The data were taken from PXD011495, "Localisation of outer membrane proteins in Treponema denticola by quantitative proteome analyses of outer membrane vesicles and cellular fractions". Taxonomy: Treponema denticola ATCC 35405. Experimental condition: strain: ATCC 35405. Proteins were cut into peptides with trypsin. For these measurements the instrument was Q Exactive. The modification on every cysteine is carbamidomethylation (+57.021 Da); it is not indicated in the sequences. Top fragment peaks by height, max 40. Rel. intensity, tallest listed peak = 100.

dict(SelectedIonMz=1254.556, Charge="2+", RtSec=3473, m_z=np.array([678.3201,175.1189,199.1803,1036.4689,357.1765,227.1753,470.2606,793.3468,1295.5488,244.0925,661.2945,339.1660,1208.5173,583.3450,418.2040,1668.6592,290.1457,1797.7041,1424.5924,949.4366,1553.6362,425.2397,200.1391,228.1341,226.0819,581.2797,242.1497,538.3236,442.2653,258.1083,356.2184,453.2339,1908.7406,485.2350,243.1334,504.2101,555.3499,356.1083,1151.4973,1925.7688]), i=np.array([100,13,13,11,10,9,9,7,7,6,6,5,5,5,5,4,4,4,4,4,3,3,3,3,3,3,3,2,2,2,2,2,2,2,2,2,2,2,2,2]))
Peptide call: IIENLQEDEESGDSGVDPYQDR
How sure: secure
Formula: C103H158N28O45
Share of listed intensity explained: 97%
Backbone bonds with an ion: 18 of 21
Precursor neutral mass: 2507.097 Da
Residues whose order the peaks leave open: G15-V16, P18-Y19
Peaks accounted for: {"678.3201": "y5+", "175.1189": "y1+", "199.1803": "a2+", "1036.4689": "y9+", "357.1765": "IEN internal", "227.1753": "b2+", "470.2606": "b4+", "793.3468": "y6+", "1295.5488": "y12+", "244.0925": "EN internal", "661.2945": "y5-NH3+", "339.1660": "IEN-H2O internal", "1208.5173": "y11+", "583.3450": "b5+", "418.2040": "y3+", "1668.6592": "y15+", "290.1457": "y2+", "1797.7041": "y16+", "1424.5924": "y13+", "949.4366": "y8+", "1553.6362": "y14+", "200.1391": "NL-CO internal", "228.1341": "NL internal", "226.0819": "EN-H2O internal", "242.1497": "LQ internal", "442.2653": "a4+", "258.1083": "QE internal", "356.2184": "b3+", "453.2339": "b4-NH3+", "1908.7406": "y17-NH3+", "485.2350": "ENLQ internal", "243.1334": "IE internal", "504.2101": "DPYQ internal", "555.3499": "a5+", "1151.4973": "y10+", "1925.7688": "y17+"}